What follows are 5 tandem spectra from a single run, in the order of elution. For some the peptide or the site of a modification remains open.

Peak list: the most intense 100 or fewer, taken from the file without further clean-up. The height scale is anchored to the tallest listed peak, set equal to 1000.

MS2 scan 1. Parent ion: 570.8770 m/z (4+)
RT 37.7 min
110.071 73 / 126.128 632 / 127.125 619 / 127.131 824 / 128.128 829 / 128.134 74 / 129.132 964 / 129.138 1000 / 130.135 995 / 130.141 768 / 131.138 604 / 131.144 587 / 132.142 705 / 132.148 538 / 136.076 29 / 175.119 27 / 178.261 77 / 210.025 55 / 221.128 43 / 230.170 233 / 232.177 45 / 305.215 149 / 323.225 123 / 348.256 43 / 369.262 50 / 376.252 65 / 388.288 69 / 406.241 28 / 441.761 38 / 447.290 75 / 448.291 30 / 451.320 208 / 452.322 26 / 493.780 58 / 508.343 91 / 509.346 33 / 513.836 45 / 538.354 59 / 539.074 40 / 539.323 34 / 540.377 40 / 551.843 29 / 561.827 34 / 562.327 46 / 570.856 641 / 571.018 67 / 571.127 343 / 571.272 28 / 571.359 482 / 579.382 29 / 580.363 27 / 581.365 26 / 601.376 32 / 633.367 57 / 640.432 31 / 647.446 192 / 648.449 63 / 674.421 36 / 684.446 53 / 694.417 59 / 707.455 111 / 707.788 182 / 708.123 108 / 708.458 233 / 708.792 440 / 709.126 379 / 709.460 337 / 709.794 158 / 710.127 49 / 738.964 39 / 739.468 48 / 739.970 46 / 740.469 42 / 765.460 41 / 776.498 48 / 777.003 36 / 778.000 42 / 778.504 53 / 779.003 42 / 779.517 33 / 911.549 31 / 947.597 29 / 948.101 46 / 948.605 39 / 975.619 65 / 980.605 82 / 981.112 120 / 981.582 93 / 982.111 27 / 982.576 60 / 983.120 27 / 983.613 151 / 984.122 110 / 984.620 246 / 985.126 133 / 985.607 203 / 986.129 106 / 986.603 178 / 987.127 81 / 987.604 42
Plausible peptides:
#1 [TMTpro]-TK[TMTpro]YTVK[TMTpro]PVK[TMTpro] | fairly high
Modified residues: a TMTpro tag on the N-terminus, a TMTpro tag on K2, a TMTpro tag on K6 and a TMTpro tag on K9
Protein match: Large ribosomal subunit protein uL2m (Mrpl2, Q9D773)
Location: 70-78
Organism: Mus musculus
Neutral mass: 2279.479 Da
Interpreted peaks:
129.138 tag reporter
130.135 tag reporter
129.132 tag reporter
128.128 tag reporter
127.131 tag reporter
130.141 tag reporter
132.142 tag reporter
126.128 tag reporter
127.125 tag reporter
131.138 tag reporter
131.144 tag reporter
132.148 tag reporter
451.320 y1
647.446 y3
983.613 b3-H2O
305.215 cleaved tag
128.134 tag reporter
648.449 y3 iso1
540.377 y4(2+)
601.376 b5(2+)
640.432 y6(2+)
136.076 immonium Y
551.843 b4(2+)
452.322 y1 iso1

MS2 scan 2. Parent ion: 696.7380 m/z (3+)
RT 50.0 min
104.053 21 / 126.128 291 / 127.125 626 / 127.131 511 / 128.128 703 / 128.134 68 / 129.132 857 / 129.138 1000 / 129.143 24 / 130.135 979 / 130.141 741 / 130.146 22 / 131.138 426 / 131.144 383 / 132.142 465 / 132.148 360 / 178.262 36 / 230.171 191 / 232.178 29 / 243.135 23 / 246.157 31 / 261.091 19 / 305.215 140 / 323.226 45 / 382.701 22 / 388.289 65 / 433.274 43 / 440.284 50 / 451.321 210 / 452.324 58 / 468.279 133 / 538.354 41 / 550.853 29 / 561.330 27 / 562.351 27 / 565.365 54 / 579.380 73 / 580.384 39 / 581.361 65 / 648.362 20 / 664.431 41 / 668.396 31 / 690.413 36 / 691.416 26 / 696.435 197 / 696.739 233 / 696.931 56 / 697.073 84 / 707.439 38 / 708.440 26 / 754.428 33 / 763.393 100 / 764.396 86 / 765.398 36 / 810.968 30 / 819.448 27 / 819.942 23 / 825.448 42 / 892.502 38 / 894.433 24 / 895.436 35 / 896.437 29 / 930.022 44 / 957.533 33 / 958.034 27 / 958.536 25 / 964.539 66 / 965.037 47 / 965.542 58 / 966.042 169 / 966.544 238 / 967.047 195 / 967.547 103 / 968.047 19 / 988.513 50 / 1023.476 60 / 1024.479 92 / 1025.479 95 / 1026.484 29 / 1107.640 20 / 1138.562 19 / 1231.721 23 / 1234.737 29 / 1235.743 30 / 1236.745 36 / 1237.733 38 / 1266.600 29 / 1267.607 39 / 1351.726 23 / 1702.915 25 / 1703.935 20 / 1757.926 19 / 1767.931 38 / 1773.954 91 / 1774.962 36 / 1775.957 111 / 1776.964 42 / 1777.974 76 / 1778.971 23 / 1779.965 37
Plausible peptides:
#1 [TMTpro]-YISK[TMTpro]YEMNK[TMTpro] | high
Modified residues: a TMTpro tag on the N-terminus, a TMTpro tag on K4 and a TMTpro tag on K9
Protein match: Complement C3 (C3, P01027)
Location: 1428-1436
Organism: Mus musculus
Neutral mass: 2087.192 Da
Interpreted peaks:
129.138 tag reporter
130.135 tag reporter
129.132 tag reporter
130.141 tag reporter
128.128 tag reporter
127.125 tag reporter
127.131 tag reporter
132.142 tag reporter
131.138 tag reporter
131.144 tag reporter
132.148 tag reporter
126.128 tag reporter
696.739 precursor(3+)
451.321 y1
305.215 cleaved tag
468.279 b1
697.073 precursor(3+) iso1
128.134 tag reporter
581.361 b2
452.324 y1 iso1
565.365 y2
988.513 y5
440.284 a1
825.448 y4
754.428 y7(2+)
668.396 b3
810.968 y8(2+)
550.853 b4(2+)
819.448 b8(2+)
129.143 tag reporter
130.146 tag reporter
104.053 immonium M
Probably mixed in: [TMTpro]-QQSDMELEIQQK[TMTpro] [z=3] - b2 561.330, y2 579.380, b3 648.362, y3 707.439, b4 763.393, b5 894.433, b6 1023.476

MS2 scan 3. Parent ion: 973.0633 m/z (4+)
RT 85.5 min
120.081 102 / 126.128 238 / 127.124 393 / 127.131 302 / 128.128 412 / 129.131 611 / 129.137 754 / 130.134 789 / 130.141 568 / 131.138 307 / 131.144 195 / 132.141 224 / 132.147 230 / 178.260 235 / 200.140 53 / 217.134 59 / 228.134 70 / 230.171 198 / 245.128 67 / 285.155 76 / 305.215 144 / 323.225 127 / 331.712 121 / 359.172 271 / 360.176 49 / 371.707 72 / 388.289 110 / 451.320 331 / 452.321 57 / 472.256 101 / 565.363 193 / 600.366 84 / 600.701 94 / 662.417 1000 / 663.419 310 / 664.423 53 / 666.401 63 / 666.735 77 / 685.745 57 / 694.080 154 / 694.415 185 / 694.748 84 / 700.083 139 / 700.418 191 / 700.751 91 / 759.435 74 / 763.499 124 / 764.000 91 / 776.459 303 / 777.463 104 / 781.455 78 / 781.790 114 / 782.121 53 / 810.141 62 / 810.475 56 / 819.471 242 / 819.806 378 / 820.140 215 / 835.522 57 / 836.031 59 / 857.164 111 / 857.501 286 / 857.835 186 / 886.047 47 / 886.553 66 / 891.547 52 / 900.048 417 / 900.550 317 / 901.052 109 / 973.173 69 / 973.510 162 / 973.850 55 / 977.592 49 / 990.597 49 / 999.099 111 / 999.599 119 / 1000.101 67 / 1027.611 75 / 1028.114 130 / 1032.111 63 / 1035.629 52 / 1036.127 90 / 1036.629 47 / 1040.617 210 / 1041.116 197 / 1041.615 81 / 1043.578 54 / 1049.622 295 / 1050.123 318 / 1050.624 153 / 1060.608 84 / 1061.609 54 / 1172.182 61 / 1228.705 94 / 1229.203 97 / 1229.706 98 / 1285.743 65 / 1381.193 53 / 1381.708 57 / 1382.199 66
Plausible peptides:
#1 [TMTpro]-K[TMTpro]QK[TMTpro]VEGSEPTTPFNLFIGNLNPNK[TMTpro] | high
Modified residues: a TMTpro tag on the N-terminus, a TMTpro tag on K1, a TMTpro tag on K3 and a TMTpro tag on K24
Protein match: Nucleolin (Ncl, P09405)
Location: 297-320
Organism: Mus musculus
Neutral mass: 3888.224 Da
Interpreted peaks:
662.417 y3
130.134 tag reporter
129.137 tag reporter
129.131 tag reporter
130.141 tag reporter
900.048 b8(2+)
128.128 tag reporter
127.124 tag reporter
819.806 b14(3+) iso1
451.320 y1
1050.123 b11(2+) iso1
900.550 b8(2+) iso1
663.419 y3 iso1
131.138 tag reporter
776.459 y4
127.131 tag reporter
1049.622 b11(2+)
857.501 b15(3+) iso1
359.172 internal-PFN
819.471 b14(3+)
126.128 tag reporter
132.147 tag reporter
132.141 tag reporter
820.140 b14(3+) iso2
1040.617 b11-H2O(2+)
1041.116 b11-H2O(2+) iso1
131.144 tag reporter
565.363 y2
700.418 b11(3+) iso1
857.835 b15(3+) iso2
1050.624 b11(2+) iso2
305.215 cleaved tag
700.083 b11(3+)
763.499 b5(2+)
331.712 y3(2+)
999.599 b10(2+) iso1
781.790 b13(3+) iso1
857.164 b15(3+)
999.099 b10(2+)
901.052 b8(2+) iso2
777.463 y4 iso1
120.081 immonium F
472.256 internal-PFNL
1229.706 b14(2+) iso2
1229.203 b14(2+) iso1
600.701 b8(3+) iso1
1228.705 b14(2+)
764.000 b5(2+) iso1
700.751 b11(3+) iso2
600.366 b8(3+)
1060.608 y7
1041.615 b11-H2O(2+) iso2
781.455 b13(3+)
666.735 b10(3+) iso1
285.155 internal-IGN
759.435 y4-NH3
228.134 internal-NL
1000.101 b10(2+) iso2
245.128 internal-PF
666.401 b10(3+)
836.031 b7(2+) iso1
217.134 internal-PF-CO
835.522 b7(2+)
452.321 y1 iso1
1061.609 y7 iso1
1043.578 y7-NH3
664.423 y3 iso2
782.121 b13(3+) iso2
200.140 internal-NL-CO
360.176 internal-PFN iso1

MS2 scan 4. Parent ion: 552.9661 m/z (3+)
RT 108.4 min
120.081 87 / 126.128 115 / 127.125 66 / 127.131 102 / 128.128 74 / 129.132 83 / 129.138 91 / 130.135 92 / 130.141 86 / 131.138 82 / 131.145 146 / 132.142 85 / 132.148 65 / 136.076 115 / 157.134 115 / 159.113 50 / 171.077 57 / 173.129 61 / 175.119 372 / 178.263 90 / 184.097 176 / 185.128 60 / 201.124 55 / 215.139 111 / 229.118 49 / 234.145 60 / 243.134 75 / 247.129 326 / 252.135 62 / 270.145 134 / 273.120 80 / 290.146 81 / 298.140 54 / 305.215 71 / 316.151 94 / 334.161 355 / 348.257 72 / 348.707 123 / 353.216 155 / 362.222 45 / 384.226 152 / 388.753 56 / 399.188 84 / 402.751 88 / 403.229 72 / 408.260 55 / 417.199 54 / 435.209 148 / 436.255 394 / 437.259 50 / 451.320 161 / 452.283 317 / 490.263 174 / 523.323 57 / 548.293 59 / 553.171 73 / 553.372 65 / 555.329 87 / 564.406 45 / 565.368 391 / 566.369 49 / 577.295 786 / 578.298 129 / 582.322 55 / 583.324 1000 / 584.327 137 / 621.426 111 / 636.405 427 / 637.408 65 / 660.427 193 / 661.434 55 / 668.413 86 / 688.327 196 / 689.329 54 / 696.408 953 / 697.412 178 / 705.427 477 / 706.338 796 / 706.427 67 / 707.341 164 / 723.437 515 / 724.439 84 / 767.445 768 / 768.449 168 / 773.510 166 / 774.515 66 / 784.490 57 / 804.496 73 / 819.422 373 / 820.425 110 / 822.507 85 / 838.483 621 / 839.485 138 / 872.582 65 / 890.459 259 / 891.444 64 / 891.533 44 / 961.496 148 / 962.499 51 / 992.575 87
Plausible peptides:
#1 [TMTpro]-MFLAALESSLDR | fairly high
Modified residues: a TMTpro tag on the N-terminus
Protein match: Tripartite motif-containing protein 72 (Trim72, Q1XH17)
Location: 181-192
Organism: Mus musculus
Neutral mass: 1655.876 Da
Interpreted peaks:
583.324 b2
696.408 b3
706.338 y6
577.295 y5
767.445 b4
838.483 b5
436.255 b1
819.422 y7
175.119 y1
890.459 y8
688.327 y6-H2O
697.412 b3 iso1
490.263 y4
768.449 b4 iso1
707.341 y6 iso1
961.496 y9
131.145 tag reporter
839.485 b5 iso1
584.327 b2 iso1
578.298 y5 iso1
157.134 internal-LA-CO
126.128 tag reporter
215.139 internal-LE-CO
820.425 y7 iso1
127.131 tag reporter
316.151 internal-SLD
130.135 tag reporter
129.138 tag reporter
120.081 immonium F
555.329 a2
130.141 tag reporter
668.413 a3
132.142 tag reporter
129.132 tag reporter
131.138 tag reporter
290.146 y2
273.120 y2-NH3
243.134 internal-LE
128.128 tag reporter
403.229 y3
305.215 cleaved tag
127.125 tag reporter
132.148 tag reporter
173.129 internal-SL-CO
185.128 internal-LA
408.260 a1
201.124 internal-SL
417.199 internal-LESS
689.329 y6-H2O iso1
298.140 internal-SLD-H2O
962.499 y9 iso1
437.259 b1 iso1
229.118 internal-LD
Probably mixed in: [TMTpro]-LLELVYGIK[TMTpro] [z=3] - y1 451.320, y2 564.406, y3 621.426, b3 660.427, b4 773.510, y4 784.490, b5 872.582

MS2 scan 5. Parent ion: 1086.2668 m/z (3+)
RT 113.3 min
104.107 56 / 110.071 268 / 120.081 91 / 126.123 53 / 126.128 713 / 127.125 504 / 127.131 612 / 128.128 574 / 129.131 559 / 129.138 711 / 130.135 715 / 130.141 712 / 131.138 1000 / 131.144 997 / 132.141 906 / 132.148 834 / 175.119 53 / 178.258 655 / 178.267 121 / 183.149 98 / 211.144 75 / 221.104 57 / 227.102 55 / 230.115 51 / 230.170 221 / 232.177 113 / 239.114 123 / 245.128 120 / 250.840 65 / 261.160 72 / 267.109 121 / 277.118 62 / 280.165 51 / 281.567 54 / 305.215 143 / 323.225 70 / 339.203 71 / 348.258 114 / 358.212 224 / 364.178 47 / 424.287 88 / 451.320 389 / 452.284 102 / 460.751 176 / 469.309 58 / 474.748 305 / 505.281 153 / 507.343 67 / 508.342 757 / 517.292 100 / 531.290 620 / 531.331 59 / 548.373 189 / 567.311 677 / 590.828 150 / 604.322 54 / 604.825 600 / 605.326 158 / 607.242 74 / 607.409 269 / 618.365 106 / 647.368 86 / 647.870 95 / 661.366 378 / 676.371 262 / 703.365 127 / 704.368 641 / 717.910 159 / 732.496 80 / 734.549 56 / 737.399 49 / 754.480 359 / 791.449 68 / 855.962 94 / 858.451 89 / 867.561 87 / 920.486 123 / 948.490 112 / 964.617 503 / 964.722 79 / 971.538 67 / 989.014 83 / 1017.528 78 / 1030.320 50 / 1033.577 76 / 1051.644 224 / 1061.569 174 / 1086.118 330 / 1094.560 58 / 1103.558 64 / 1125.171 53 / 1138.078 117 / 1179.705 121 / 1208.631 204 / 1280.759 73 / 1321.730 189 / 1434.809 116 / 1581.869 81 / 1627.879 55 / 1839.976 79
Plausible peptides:
#1 [TMTpro]-FDHPFLFIIFEEHTQSPIFVGK[TMTpro] | low
#2 [TMTpro]-FDHPFLFIIFEEHTQSPLFVGK[TMTpro] | low
Neutral mass: 3255.779 Da
Interpreted peaks (first sequence):
131.138 tag reporter
131.144 tag reporter
132.141 tag reporter
132.148 tag reporter
508.342 y2
130.135 tag reporter
126.128 tag reporter
130.141 tag reporter
129.138 tag reporter
567.311 b2
704.368 b3
531.290 b6(2+)
127.131 tag reporter
604.825 b7(2+)
128.128 tag reporter
129.131 tag reporter
127.125 tag reporter
964.617 y6
451.320 y1
661.366 b8(2+)
754.480 y4
474.748 b5(2+)
607.409 y3
110.071 immonium H
676.371 a3
1051.644 y7
358.212 internal-PFL
1208.631 b7
1321.730 b8
1061.569 b6
717.910 b9(2+)
605.326 b7(2+) iso1
505.281 internal-PFLF
305.215 cleaved tag
239.114 internal-HT
920.486 b12(2+)
1179.705 y8
267.109 internal-EH
245.128 internal-PF
1138.078 b16-H2O(2+)
1434.809 b9
948.490 b5
618.365 internal-PFLFI
452.284 b1
183.149 internal-PI-CO
855.962 b11(2+)
120.081 immonium F
424.287 a1
867.561 y5
989.014 b13(2+)
1581.869 b10
1839.976 b12
1033.577 a6
211.144 internal-PI
1280.759 y9
261.160 internal-FL
791.449 b10(2+)
1103.558 b15(2+)
277.118 internal-FE
1094.560 b15-H2O(2+)
221.104 internal-HT-H2O
126.123 tag reporter
230.115 internal-TQ

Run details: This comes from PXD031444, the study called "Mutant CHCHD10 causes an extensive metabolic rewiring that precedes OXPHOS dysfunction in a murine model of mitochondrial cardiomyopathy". The sample under study is from Mus musculus. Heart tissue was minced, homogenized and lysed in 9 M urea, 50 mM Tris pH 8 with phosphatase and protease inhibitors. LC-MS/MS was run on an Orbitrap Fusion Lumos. Sample conditions: material: heart. Digestion was done with trypsin. The instrument was Orbitrap Fusion Lumos, and the fragmentation method was HCD.